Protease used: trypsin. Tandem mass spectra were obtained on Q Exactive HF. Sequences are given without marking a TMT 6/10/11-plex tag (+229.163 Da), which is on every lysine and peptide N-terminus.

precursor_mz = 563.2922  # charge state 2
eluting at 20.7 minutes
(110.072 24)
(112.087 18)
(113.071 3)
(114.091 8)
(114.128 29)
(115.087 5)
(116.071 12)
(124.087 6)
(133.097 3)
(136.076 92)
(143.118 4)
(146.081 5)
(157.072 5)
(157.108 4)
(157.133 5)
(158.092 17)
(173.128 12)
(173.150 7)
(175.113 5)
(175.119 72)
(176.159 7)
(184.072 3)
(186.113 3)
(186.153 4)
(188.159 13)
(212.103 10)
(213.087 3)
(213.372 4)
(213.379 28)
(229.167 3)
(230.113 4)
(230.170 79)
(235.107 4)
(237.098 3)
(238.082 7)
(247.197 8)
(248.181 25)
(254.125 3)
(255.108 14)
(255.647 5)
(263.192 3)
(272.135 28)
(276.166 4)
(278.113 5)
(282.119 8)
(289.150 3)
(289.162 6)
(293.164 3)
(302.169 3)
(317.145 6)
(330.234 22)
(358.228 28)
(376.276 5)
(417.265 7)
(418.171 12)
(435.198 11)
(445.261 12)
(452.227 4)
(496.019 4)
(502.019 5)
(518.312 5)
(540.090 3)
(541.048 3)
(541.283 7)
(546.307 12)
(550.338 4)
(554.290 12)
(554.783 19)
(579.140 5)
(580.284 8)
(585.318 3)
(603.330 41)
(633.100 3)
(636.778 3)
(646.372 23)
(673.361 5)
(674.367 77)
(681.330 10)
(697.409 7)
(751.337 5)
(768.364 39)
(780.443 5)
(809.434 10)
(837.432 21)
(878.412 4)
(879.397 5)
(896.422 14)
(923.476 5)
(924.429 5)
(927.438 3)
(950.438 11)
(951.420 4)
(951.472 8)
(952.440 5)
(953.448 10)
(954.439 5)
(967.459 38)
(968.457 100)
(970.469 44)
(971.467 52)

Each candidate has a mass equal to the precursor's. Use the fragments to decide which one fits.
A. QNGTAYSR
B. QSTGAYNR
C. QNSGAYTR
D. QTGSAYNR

Answer: B, QSTGAYNR.

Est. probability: 99%
Interpreted peaks: 112.09: R-NH3 immonium; 136.08: Y immonium; 157.11: y1-H2O+; 158.09: y1-NH3+; 175.12: y1+; 212.10: internal-TGA-H2O; 230.11: internal-TGA; 230.17: whole tag; 235.11: internal-AY; 272.14: y2-NH3+; 278.11: internal-YN; 289.16: y2+; 317.15: internal-STGA; 330.23: a1+; 358.23: b1+; 417.27: a2+; 435.20: y3-NH3+; 445.26: b2+; 452.23: y3+; 518.31: a3+; 546.31: b3+; 554.29: parent-H2O++; 554.78: parent-NH3++; 580.28: y5+; 585.32: b4-H2O+; 603.33: b4+; 646.37: a5+; 674.37: b5+; 681.33: y6+; 751.34: y7-NH3+; 768.36: y7+; 809.43: a6+; 837.43: b6+; 923.48: a7+; 951.47: b7+